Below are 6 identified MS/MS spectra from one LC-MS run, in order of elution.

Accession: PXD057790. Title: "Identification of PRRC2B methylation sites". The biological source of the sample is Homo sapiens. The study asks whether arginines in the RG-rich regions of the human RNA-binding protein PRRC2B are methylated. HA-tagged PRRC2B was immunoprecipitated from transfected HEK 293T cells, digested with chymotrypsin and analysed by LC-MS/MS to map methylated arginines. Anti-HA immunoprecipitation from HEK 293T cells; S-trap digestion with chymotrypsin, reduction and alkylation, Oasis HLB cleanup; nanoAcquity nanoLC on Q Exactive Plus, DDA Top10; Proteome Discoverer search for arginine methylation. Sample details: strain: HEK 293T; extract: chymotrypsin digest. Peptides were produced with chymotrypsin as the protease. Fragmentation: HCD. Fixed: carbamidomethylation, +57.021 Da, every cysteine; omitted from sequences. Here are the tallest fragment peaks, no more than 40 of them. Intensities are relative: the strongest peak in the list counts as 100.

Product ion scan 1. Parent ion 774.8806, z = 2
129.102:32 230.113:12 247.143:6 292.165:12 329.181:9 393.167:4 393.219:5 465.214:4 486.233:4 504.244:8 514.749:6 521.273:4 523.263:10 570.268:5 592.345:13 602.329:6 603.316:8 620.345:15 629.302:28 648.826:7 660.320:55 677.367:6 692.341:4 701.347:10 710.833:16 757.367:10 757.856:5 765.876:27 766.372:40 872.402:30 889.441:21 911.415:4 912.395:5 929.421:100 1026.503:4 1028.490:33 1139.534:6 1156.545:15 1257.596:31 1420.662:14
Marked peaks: y4 at 523.26 | y5 at 660.32 | y7 at 872.40 | y8 at 929.42 | y8++ at 465.21 | y9 at 1028.49 | y9++ at 514.75 | y10 at 1156.55 | y11 at 1257.60 | y11++ at 629.30 | y12 at 1420.66 | y12++ at 710.83 | b2 at 292.17 | b4 at 521.27 | b5 at 620.35 | b6 at 677.37 | b8 at 889.44 | b9 at 1026.50 | b11++ at 648.83 | b12++ at 692.34 | y8-H2O at 911.42 | y8-NH3 at 912.40 | y10-NH3++ at 570.27 | b4-NH3 at 504.24 | b5-H2O at 602.33 | b5-NH3 at 603.32 | a5 at 592.35 | precursor-H2O++ at 765.88 | precursor-NH3++ at 766.37 | int. TQ at 230.11 | int. TQV at 329.18
Candidate peptides:
  KYTQVGPDHNRSF: 99%
Elemental formula: C68H101N21O21 | Theoretical neutral mass: 1547.7481 Da | Error: -0.9 ppm | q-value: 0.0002 | Observed mass: 1547.747 Da

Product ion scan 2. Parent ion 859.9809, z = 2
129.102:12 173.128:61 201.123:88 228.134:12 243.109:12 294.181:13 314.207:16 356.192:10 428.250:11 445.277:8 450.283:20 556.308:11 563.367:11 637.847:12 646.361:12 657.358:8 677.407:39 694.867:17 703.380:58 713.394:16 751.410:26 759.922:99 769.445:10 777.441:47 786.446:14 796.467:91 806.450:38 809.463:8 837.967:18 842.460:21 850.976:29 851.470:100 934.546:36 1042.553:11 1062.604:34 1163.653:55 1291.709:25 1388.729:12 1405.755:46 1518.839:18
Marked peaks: y2 at 294.18 | y3 at 450.28 | y4 at 563.37 | y5 at 677.41 | y6 at 806.45 | y7 at 934.55 | y8 at 1062.60 | y9 at 1163.65 | y10 at 1291.71 | y10++ at 646.36 | y11 at 1405.76 | y11++ at 703.38 | y12 at 1518.84 | y12++ at 759.92 | y13++ at 809.46 | b2 at 201.12 | b3 at 314.21 | b4 at 428.25 | b5 at 556.31 | b6 at 657.36 | b9 at 1042.55 | b12++ at 713.39 | b13++ at 777.44 | y10-NH3++ at 637.85 | y11-NH3 at 1388.73 | y11-NH3++ at 694.87 | y12-NH3++ at 751.41 | a2 at 173.13 | precursor-H2O++ at 850.98 | precursor-NH3++ at 851.47 | int. IN at 228.13 | int. NQ at 243.11 | int. INQ at 356.19
Candidate peptides:
  TVINQTQKENLRKF: 99%
Elemental formula: C75H127N23O23 | Theoretical neutral mass: 1717.9475 Da | Error: -0.2 ppm | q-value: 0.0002 | Observed mass: 1717.947 Da

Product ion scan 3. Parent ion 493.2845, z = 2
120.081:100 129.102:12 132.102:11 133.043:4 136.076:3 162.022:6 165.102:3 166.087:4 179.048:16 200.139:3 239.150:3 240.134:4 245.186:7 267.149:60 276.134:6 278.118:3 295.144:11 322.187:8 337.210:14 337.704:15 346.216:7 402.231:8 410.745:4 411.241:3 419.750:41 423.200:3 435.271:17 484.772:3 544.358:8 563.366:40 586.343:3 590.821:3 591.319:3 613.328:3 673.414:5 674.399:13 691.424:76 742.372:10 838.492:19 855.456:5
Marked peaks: y1 at 166.09 | y2 at 322.19 | y3 at 435.27 | y4 at 563.37 | y5 at 691.42 | y5++ at 346.22 | y6 at 838.49 | y6++ at 419.75 | b2 at 295.14 | b3 at 423.20 | b6++ at 410.75 | y5-NH3 at 674.40 | y5-NH3++ at 337.70 | y6-NH3++ at 411.24 | b6-NH3++ at 402.23 | a2 at 267.15 | precursor-NH3++ at 484.77 | int. FQ at 276.13 | imm(F) at 120.08
Candidate peptides:
  FFQKLRF: 99%
Elemental formula: C50H72N12O9 | Theoretical neutral mass: 984.5545 Da | Error: -0.1 ppm | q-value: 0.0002 | Observed mass: 984.554 Da

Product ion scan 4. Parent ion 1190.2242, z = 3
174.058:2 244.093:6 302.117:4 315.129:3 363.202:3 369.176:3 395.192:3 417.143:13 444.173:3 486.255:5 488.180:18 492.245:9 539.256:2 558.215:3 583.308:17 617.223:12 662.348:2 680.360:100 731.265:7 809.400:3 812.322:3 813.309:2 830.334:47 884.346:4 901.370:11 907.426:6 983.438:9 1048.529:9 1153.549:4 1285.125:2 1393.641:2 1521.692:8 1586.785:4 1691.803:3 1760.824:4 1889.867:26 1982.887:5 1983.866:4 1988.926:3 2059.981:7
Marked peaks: y5 at 486.26 | y6 at 583.31 | y7 at 680.36 | y8 at 809.40 | y11 at 1048.53 | y16 at 1586.79 | b1 at 174.06 | b2 at 302.12 | b3 at 417.14 | b4 at 488.18 | b5 at 617.22 | b6 at 731.27 | b7 at 830.33 | b8 at 901.37 | b18 at 1982.89 | y7-H2O at 662.35 | b7-H2O at 812.32 | b7-NH3 at 813.31 | b8-NH3 at 884.35 | int. QD at 244.09 | int. QDA at 315.13 | int. PPPA at 363.20 | int. PEAA at 369.18 | int. AEPP at 395.19 | int. QDAE at 444.17 | int. PPPAE at 492.25 | int. PGQQQ at 539.26
Candidate peptides:
  [+42.0106]-MQDAENVAVPEAAEERAEPGQQQPAAEPPPAEGL: 90%
Elemental formula: C150H234N42O57S | Theoretical neutral mass: 3567.6424 Da | Error: +2.4 ppm | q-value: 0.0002 | Observed mass: 3567.651 Da

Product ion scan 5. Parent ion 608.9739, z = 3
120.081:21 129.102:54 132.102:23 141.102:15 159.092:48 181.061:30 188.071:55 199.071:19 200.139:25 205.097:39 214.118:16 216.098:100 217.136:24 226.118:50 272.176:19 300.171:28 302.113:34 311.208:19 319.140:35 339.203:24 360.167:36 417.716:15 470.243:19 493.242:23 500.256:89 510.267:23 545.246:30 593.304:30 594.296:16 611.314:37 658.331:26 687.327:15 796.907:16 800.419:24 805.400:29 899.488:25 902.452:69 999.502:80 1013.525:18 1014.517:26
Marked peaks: y3 at 360.17 | y5 at 545.25 | y6 at 658.33 | y7 at 805.40 | y8 at 902.45 | y9 at 999.50 | y9++ at 500.26 | b2 at 216.10 | b7 at 611.31 | y2-H2O at 205.10 | b2-NH3 at 199.07 | b7-H2O at 593.30 | int. QP at 226.12 | int. PGAL at 339.20 | int. PGALGN at 510.27 | imm(F) at 120.08
Candidate peptides:
  SQPGALGNTPPFLGQHGF: 90%
Elemental formula: C83H121N23O24 | Theoretical neutral mass: 1823.8955 Da | Error: +2.4 ppm | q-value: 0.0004 | Observed mass: 1823.900 Da

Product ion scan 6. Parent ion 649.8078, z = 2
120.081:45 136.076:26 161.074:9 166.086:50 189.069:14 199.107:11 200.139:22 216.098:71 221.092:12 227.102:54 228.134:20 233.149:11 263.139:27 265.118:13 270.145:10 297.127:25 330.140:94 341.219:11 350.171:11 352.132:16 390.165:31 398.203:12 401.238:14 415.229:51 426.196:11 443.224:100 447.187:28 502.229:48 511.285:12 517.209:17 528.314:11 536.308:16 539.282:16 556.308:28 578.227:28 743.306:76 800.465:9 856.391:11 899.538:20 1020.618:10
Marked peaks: y1 at 166.09 | y2 at 297.13 | y4 at 517.21 | y6 at 743.31 | y7 at 856.39 | b2 at 216.10 | b3 at 330.14 | b4 at 443.22 | b5 at 556.31 | b4-NH3 at 426.20 | b5-NH3 at 539.28 | a4 at 415.23 | a5 at 528.31 | int. GM-CO at 161.07 | int. GM at 189.07 | int. PE-CO at 199.11 | int. NI-CO at 200.14 | int. YG at 221.09 | int. PE at 227.10 | int. NI at 228.13 | int. NII at 341.22 | int. YGM at 352.13 | int. PEY at 390.17 | int. PEYG at 447.19 | int. PEYGM at 578.23 | imm(F) at 120.08 | imm(Y) at 136.08
Candidate peptides:
  SQNIIPEYGMF: 99%
Elemental formula: C59H87N13O18S | Theoretical neutral mass: 1297.6013 Da | Error: -0.2 ppm | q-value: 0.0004 | Observed mass: 1297.601 Da